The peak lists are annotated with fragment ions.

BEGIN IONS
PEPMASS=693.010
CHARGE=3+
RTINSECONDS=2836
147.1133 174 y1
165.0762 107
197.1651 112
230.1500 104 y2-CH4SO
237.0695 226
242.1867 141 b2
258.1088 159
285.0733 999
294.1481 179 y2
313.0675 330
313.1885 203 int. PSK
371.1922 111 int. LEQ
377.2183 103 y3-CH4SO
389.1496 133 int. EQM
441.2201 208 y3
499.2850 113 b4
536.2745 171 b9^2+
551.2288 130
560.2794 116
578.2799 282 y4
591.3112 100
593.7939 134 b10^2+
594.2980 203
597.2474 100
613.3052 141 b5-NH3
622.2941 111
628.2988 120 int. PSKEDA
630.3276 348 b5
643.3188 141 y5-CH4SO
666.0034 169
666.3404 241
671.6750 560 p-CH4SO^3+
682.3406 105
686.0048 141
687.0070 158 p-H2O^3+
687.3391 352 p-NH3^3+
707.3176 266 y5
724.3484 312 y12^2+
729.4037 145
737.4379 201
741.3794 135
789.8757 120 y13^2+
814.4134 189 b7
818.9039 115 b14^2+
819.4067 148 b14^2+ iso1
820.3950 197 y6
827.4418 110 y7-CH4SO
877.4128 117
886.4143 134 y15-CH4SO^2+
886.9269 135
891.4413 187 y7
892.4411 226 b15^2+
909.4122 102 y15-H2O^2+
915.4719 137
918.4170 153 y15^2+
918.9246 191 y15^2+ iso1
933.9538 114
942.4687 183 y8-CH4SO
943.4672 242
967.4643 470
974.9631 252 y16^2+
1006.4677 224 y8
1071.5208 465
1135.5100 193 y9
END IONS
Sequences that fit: {"KLEQMPSKEDAIEHFM[+15.9949]K": "99%"}
PTMs: oxidation on M16; Calculated mass: 2076.0020 Da; Protein: Poly [ADP-ribose] polymerase 1 (PARP1, P09874); Protein positions: 600-616; Taxon: Homo sapiens

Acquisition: The sample was taken from Homo sapiens. Sample conditions: treatment: SP1 motif DNA; method: label-free. The fragmentation method was HCD.